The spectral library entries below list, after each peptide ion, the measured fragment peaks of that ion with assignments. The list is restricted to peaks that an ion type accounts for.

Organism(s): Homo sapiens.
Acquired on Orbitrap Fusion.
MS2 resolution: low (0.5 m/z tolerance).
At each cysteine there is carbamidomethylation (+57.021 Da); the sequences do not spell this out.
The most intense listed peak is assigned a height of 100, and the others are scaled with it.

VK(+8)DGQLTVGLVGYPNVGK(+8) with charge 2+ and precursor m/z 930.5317
155.05	14	y1
212.11	52	y2
236.13	12	b2
311.14	38	y3
351.20	14	b3
408.15	11	b4
425.22	13	y4
505.29	15	y5-NH3
522.29	100	y5
523.24	19	y5+i
536.26	14	b5
649.34	13	b6
685.38	13	y6
732.42	11	b7-H2O
742.35	35	y7
841.42	18	y8
921.64	17	parent-H2O(2+)
1011.49	32	y10
1012.42	20	y10+i
1019.59	12	b10
1110.57	12	y11
1118.62	12	b11
1211.63	36	y12
1212.62	18	y12+i
1324.78	13	y13
Confidence: high, 99%

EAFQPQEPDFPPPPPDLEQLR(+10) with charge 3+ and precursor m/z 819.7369
167.02	12	y1-H2O
185.14	16	y1
201.04	20	b2
458.22	15	b4-H2O
489.38	66	y8(2+)
537.88	49	y9(2+)
586.45	57	y10(2+)
634.89	41	y11(2+)
668.37	25	y5
669.34	13	y5+i
830.34	12	b7
880.45	31	y7
881.46	14	y7+i
977.47	56	y8
978.43	29	y8+i
1042.37	13	b9
1046.48	23	y18-H2O(2+)
1074.48	83	y9
1075.50	57	y9+i
1171.55	100	y10
1172.52	70	y10+i
1189.34	16	b10
1268.58	19	y11
1269.58	19	y11+i
Confidence: high, 99%

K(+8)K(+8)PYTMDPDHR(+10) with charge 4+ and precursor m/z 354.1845
136.08	28	Y immonium
167.05	10	y1-H2O
185.07	40	y1
219.07	7	y3(2+)
304.16	17	y2-H2O
322.17	100	y2
437.18	15	y3
516.25	11	y4-H2O or b4-NH3
534.23	21	y4
535.26	6	y4+i
Confidence: high, 99%